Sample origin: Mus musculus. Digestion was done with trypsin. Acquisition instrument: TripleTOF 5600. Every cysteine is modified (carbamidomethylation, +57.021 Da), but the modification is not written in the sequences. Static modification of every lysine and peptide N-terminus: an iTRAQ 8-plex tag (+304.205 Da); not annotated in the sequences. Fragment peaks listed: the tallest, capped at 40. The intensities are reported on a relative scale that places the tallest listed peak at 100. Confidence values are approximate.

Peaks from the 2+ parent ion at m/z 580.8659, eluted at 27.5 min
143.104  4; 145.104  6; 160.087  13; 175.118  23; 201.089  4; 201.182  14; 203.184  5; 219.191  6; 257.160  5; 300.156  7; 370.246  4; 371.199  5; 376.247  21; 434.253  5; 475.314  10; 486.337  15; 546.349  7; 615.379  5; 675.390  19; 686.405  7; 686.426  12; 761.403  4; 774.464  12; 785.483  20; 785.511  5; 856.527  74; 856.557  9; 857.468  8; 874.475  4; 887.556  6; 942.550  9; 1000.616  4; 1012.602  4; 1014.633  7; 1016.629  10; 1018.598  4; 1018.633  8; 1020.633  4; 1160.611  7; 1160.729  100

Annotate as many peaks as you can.
precursor+	1160.73
y1+	175.12
b1+	376.25
y7+	785.48
b4+	675.39
y4+	486.34
b5+	774.46
y6+	686.43
b2+	475.31
int. VAE	300.16
b3+	546.35
b6+	887.56
y5+	615.38
y2-NH3+	257.16
y3-NH3+	370.25

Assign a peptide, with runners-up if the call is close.
AVAEVLVR
Reliability: confident, 99%